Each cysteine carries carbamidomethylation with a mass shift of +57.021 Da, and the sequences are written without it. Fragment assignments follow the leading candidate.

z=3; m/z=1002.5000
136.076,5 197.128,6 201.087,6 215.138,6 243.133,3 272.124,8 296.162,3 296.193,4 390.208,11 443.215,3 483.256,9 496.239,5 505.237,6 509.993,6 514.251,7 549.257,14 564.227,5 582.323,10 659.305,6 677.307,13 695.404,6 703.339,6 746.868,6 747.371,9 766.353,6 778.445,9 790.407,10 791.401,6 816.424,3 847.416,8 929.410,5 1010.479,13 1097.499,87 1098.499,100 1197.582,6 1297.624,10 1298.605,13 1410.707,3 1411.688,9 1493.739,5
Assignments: 136.08 (immonium Y), 272.12 (int AEA), 390.21 (y3), 505.24 (y4), 549.26 (y9²⁺), 746.87 (y13-NH3²⁺), 747.37 (y13-NH3²⁺ isotope), 766.35 (y6), 929.41 (y7), 1097.50 (y9), 1098.50 (y9 isotope), 1297.62 (y11), 1410.71 (y12)
Putative peptide: ETAEAYLGQ[Deamidated]PVKHAVITVPAYFNDSQR (0.55); ETAEAYLGQPVKHAVITVPAYFNDSQR via the M+1 peak (0.35)
Protein: Heat shock 70 kDa protein 6 (HSPA6, P17066)

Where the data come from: Origin (species): Homo sapiens. Digested with trypsin. Method used for fragmentation: HCD.